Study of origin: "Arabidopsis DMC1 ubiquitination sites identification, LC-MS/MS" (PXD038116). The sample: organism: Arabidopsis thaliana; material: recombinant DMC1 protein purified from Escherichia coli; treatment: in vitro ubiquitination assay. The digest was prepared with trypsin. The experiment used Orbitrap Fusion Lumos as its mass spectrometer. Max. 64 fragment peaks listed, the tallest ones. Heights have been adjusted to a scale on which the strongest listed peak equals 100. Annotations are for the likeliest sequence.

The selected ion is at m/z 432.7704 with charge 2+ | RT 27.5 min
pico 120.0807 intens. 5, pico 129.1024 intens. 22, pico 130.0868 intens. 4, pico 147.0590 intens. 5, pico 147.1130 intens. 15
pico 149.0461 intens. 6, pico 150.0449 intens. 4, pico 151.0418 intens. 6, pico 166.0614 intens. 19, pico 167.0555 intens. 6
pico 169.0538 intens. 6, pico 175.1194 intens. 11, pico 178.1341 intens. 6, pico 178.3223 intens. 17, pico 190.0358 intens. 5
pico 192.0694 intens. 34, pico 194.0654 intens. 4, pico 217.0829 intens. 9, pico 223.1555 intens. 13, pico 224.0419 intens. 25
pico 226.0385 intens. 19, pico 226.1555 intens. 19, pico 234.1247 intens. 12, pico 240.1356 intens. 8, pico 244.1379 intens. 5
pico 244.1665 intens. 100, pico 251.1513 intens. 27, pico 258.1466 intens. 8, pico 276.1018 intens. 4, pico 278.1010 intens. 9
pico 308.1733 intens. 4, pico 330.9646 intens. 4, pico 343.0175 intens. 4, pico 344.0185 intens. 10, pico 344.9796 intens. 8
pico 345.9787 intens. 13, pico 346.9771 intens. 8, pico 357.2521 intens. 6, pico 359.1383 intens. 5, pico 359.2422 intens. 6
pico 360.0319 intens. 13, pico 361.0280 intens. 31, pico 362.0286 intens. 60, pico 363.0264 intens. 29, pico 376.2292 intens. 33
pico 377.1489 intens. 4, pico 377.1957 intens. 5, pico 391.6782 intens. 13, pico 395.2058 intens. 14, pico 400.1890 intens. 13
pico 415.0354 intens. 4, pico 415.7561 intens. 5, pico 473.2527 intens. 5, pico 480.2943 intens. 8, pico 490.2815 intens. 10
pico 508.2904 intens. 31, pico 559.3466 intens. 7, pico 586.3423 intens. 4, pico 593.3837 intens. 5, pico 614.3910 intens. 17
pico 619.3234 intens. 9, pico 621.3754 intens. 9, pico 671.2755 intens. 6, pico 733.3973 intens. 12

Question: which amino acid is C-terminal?
It is lysine (K).

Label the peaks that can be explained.
| m/z | ion |
|---|---|
| 129.1024 | y1-H2O |
| 130.0868 | y1-NH3 |
| 147.1130 | y1 |
| 223.1555 | a2 |
| 226.1555 | y2-H2O |
| 240.1356 | int. GSL-H2O |
| 244.1665 | y2 |
| 251.1513 | b2 |
| 258.1466 | int. GSL |
| 308.1733 | b3 |
| 357.2521 | y3 |
| 376.2292 | y7++ |
| 377.1957 | b4-H2O |
| 395.2058 | b4 |
| 480.2943 | a5 |
| 490.2815 | b5-H2O |
| 508.2904 | b5 |
| 593.3837 | a6 |
| 614.3910 | y6 |
| 621.3754 | b6 |

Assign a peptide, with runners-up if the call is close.
LHGSLLPK, very high, 99%